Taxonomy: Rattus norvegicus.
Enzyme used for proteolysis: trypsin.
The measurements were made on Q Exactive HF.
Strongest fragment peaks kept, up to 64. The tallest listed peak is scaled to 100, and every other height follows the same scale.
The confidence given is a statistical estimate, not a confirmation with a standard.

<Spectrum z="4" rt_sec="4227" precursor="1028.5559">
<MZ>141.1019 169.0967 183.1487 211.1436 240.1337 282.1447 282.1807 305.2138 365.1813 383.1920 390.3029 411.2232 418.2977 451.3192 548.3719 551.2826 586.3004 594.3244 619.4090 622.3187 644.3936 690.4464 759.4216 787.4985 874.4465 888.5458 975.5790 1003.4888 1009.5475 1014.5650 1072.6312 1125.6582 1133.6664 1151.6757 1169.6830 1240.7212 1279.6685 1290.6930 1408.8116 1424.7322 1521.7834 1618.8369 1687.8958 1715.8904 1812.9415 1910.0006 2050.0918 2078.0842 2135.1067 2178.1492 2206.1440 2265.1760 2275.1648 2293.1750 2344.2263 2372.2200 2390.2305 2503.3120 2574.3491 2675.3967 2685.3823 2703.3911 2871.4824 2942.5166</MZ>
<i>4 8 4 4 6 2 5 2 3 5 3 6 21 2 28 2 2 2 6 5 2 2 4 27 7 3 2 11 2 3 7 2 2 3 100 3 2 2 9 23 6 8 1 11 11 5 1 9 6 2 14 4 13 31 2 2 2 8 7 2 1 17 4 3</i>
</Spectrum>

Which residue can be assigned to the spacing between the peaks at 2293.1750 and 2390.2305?
Spacing 97.0555 -> proline (P), residue mass 97.0528.

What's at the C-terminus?
That is lysine (K).

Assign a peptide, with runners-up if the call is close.
1. (tmtpro)-LPEDDEPPARPPPPPPAGASPLAEPAAPPSTPAAPK(tmtpro) (prob. 99%)

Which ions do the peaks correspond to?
{"internal PA-CO": 141.10, "internal PA": 169.10, "internal PL-CO": 183.15, "internal PL": 211.14, "internal PAA": 240.13, "internal PPS": 282.14, "internal PLA": 282.18, "whole tag": 305.21, "internal PPST": 383.19, "a1": 390.30, "internal PLAE": 411.22, "b1": 418.30, "y1": 451.32, "y2": 548.37, "internal PPSTPA": 551.28, "y3": 619.41, "b3": 644.39, "y4": 690.45, "b4": 759.42, "y5": 787.50, "b5": 874.45, "y6": 888.55, "y7": 975.58, "b6": 1003.49, "y8": 1072.63, "y9-H2O": 1151.68, "y9": 1169.68, "y10": 1240.72, "y12": 1408.81, "b10": 1424.73, "b11": 1521.78, "b12": 1618.84, "a13": 1687.90, "b13": 1715.89, "b14": 1812.94, "b15": 1910.00, "a17": 2050.09, "b17": 2078.08, "b18": 2135.11, "a19": 2178.15, "b19": 2206.14, "a20": 2265.18, "b20-H2O": 2275.16, "b20": 2293.18, "b21-H2O": 2372.22, "b21": 2390.23, "b22": 2503.31, "b23": 2574.35, "a24": 2675.40, "b24-H2O": 2685.38, "b24": 2703.39, "b26": 2871.48, "b27": 2942.52}

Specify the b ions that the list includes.
b1, b3, b4, b5, b6, b10, b11, b12, b13, b14, b15, b17, b18, b19, b20, b21, b22, b23, b24, b26 and b27.

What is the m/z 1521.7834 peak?
At m/z 1521.7834: b11, corresponding to the first 11 residues (LPEDDEPPARP), charge 1+.